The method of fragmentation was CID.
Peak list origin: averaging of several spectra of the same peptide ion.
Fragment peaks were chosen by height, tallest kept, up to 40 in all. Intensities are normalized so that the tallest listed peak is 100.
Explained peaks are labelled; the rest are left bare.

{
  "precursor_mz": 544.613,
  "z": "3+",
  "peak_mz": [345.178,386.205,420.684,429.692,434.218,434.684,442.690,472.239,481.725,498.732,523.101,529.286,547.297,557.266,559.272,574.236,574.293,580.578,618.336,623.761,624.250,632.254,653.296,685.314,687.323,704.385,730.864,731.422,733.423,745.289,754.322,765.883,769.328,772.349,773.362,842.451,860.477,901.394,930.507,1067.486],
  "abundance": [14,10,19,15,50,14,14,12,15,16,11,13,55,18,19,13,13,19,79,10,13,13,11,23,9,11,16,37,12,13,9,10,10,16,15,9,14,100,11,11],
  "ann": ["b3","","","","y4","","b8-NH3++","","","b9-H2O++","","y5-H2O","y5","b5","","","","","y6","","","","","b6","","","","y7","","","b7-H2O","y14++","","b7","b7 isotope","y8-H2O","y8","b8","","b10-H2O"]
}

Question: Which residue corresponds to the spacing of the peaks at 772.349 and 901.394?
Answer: A gap of 129.045 fits glutamate (E), residue mass 129.043.

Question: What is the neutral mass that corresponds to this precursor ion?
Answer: The m/z less the proton mass (1.00728), all multiplied by 3, is 1630.817 Da.

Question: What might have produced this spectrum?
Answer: TSRPDQSEIALGETK
Estimated probability: 0.99

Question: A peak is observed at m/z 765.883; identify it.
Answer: mz=765.883; ion=y14++; description=the last 14 residues (SRPDQSEIALGETK), charge 2+

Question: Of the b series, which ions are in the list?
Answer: b3, b5, b6, b7 and b8.

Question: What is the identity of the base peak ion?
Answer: m/z 901.394 is identified as b8, representing the first 8 residues (TSRPDQSE), charge 1+.

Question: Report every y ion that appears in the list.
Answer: y4, y5, y6, y7, y8 and y14.